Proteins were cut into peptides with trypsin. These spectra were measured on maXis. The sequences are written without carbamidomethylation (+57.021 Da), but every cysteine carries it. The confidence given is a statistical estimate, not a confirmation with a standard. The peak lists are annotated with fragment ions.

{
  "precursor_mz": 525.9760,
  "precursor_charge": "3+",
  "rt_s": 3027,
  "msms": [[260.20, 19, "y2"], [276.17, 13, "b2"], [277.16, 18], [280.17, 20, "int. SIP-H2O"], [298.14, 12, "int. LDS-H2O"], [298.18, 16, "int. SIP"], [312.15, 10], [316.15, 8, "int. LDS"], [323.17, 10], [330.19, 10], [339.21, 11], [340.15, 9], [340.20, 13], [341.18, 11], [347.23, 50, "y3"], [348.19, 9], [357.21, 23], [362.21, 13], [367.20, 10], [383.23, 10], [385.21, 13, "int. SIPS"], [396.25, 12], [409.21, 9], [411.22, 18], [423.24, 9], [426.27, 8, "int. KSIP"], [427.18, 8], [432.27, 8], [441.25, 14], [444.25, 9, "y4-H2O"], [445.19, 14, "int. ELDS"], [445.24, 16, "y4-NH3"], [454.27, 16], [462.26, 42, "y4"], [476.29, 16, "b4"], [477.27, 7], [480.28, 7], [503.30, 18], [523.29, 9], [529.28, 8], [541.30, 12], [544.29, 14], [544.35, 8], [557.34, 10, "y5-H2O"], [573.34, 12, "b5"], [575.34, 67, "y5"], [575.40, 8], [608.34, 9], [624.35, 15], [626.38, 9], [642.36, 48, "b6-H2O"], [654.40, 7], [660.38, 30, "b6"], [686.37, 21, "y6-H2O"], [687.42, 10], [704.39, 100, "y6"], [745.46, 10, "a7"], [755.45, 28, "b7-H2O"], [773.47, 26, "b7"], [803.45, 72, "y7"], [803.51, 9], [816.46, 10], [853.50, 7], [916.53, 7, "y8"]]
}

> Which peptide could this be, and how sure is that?
FKSIPSIVELDSLK - very strong, 99%

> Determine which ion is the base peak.
m/z 704.39 is y6: the last 6 residues (ELDSLK), charge 1+.